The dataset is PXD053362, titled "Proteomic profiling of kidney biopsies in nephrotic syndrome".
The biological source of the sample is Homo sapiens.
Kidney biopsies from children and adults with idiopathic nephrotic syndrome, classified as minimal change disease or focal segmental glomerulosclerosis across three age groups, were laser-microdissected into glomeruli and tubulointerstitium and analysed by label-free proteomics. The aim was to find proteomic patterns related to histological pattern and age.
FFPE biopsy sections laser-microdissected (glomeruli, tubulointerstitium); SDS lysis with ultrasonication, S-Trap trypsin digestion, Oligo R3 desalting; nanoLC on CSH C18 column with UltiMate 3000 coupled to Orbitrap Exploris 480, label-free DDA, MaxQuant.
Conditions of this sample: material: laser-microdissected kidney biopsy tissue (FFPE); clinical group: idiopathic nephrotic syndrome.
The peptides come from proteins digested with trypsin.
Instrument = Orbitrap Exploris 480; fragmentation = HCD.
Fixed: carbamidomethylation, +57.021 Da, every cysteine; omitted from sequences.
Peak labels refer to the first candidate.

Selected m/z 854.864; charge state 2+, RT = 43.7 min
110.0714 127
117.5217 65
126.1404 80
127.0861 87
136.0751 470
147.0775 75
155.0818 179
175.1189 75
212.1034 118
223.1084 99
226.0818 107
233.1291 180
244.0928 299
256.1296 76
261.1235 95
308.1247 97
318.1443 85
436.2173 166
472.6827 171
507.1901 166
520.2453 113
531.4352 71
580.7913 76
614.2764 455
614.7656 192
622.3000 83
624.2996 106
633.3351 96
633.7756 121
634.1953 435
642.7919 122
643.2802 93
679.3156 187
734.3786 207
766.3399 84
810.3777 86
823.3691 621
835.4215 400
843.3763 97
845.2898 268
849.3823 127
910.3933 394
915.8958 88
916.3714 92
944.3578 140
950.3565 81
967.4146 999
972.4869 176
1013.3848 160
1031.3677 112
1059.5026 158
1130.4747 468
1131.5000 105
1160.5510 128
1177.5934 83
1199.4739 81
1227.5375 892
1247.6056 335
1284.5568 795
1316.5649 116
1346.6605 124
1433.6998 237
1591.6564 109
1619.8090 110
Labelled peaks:
967.4146	y10
1227.5375	y12
1284.5568	y13
823.3691	y8
136.0751	imm Y
1130.4747	y11
614.2764	y12^2
910.3933	y9
244.0928	b3-H2O
679.3156	y6
233.1291	int. PY-CO
155.0818	int. GP
436.2173	y4
642.7919	y13^2
633.7756	y13-H2O^2
308.1247	int. SYG
261.1235	int. PY
127.0861	int. GP-CO
318.1443	int. YGP
766.3399	y7
622.3000	y5
175.1189	y1
147.0775	a2
Top hit: SSSYGPYGSGSGWSSSR - secure, 99%
Modified residues: none | Calculated monoisotopic mass: 1707.7125 Da | Bonds covered: 11 of 16 | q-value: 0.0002 | Source protein: Hornerin (HRNR, Q86YZ3) | Residues: 1961-1977 | Peptide ends: one end was not made by the enzyme | Order taken from the database: S1-Y4